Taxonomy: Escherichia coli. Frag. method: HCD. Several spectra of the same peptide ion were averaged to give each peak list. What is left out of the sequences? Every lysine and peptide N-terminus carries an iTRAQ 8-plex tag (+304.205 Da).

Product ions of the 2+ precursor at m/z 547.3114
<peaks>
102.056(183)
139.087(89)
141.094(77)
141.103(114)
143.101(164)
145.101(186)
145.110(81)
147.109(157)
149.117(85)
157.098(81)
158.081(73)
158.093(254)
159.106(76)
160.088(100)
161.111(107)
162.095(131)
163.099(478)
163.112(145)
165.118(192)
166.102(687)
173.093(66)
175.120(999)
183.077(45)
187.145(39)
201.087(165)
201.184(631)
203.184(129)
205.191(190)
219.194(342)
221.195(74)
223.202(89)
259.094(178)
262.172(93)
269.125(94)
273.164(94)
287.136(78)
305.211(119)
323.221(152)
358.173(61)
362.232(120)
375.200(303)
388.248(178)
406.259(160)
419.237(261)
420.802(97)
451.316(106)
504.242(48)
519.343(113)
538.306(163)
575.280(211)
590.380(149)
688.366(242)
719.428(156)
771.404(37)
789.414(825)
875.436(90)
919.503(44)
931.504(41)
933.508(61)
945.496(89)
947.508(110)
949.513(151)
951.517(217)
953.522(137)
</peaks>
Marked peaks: imm(E) = 102.06, y1-NH3 = 158.09, y1 = 175.12, y2-NH3 = 287.14, whole tag = 305.21, y3-NH3 = 358.17, y3 = 375.20, b1 = 406.26, y4 = 504.24, b2 = 519.34, parent-H2O++ = 538.31, y5 = 575.28, b3 = 590.38, y6 = 688.37, b4 = 719.43, b6 = 919.50
Putative peptide: TLAEAER
Match confidence: 0.99
Modified residues: only the fixed ones
Explained intensity: 29%
Cleavages seen: 5 of 6
Protein match: Modulator of FtsH protease HflC (hflC, P0ABC3)
Residues: 260-266
Species: Escherichia coli